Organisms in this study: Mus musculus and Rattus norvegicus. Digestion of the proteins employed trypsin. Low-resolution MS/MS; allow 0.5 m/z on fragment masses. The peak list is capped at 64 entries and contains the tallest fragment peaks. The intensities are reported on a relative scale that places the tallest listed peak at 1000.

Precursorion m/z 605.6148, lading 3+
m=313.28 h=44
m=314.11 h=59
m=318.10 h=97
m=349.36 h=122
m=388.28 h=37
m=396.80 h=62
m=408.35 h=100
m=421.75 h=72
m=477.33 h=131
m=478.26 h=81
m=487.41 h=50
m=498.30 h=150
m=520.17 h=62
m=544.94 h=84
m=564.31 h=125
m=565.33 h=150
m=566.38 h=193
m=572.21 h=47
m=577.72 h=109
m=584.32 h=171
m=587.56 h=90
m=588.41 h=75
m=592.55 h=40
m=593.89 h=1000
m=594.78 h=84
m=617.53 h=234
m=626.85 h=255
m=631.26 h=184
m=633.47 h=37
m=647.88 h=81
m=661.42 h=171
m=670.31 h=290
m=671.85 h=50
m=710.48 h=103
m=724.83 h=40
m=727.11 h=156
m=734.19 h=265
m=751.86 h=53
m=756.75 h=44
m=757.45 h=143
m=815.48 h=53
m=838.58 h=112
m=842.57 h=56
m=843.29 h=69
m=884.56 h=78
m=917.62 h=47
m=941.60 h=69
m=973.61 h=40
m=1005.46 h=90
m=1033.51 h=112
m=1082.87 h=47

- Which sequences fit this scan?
  KGQPGYPSSADYSQSSR
Estimated confidence: near certain

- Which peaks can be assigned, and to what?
  - 349.36: y3+
- 477.33: y4+
- 564.31: y5+
- 842.57: y7+
- 421.75: y7++
- 314.11: b3+
- 631.26: b6+
- 408.35: b8++
- 973.61: b10+
- 487.41: b10++
- 544.94: b11++
- 734.19: b14++
- 617.53: b12-H2O++
- 724.83: b14-H2O++
- 710.48: b7-H2O+ or y6-NH3+

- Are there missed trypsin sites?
  Cleavage did not occur after K1; the total is 1.

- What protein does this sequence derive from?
  Protein bassoon (Bsn, O88737, Mus musculus), residues 3703 to 3719.

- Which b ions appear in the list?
  b3, b6, b8, b10, b11 and b14.